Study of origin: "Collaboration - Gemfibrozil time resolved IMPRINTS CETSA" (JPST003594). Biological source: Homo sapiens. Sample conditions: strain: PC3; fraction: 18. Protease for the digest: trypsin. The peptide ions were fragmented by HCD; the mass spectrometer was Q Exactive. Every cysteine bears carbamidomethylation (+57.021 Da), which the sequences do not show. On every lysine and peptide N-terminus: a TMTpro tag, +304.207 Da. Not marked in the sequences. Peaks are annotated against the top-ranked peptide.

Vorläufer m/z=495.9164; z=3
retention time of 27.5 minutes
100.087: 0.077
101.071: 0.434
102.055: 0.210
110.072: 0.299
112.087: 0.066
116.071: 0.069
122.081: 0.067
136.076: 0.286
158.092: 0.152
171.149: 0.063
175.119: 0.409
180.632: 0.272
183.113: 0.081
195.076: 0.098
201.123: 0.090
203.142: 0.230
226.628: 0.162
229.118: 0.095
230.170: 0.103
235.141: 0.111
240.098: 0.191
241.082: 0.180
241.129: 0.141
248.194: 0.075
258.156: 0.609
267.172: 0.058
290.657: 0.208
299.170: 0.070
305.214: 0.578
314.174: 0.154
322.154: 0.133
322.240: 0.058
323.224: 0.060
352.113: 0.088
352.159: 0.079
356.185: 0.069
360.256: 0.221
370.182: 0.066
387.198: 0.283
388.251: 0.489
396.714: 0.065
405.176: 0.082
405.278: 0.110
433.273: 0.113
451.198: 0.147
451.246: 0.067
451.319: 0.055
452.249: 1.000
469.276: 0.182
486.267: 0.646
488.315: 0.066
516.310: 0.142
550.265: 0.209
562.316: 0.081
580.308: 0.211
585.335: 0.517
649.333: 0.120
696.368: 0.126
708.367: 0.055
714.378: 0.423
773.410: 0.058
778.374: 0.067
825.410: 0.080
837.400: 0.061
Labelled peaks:
m/z 101.071: Imm-Q
m/z 102.055: Imm-E
m/z 112.087: Imm-R-17
m/z 158.092: y1-17
m/z 175.119: y1
m/z 258.156: y2-64
m/z 305.214: tag ion
m/z 322.154: y2
m/z 387.198: y3-64
m/z 451.198: y3
m/z 452.249: b1
m/z 486.267: y4-64
m/z 516.310: b2-64
m/z 550.265: y4
m/z 580.308: b2
m/z 585.335: y5-64
m/z 649.333: y5
m/z 708.367: b3
m/z 714.378: y6-64
m/z 773.410: b4-64
m/z 778.374: y6
Suggested sequence: M(ox)QQEVVEM(ox)R (prob. 99%)
Chemical formula: C54[13C]7H105N15[15N]2O21S2; Calculated monoisotopic mass: 1484.7288 Da; Mass error: -1.0 ppm; From protein: Targeting protein for Xklp2 (TPX2, Q9ULW0); Residues: 221-229; Residues whose order the peaks leave open: none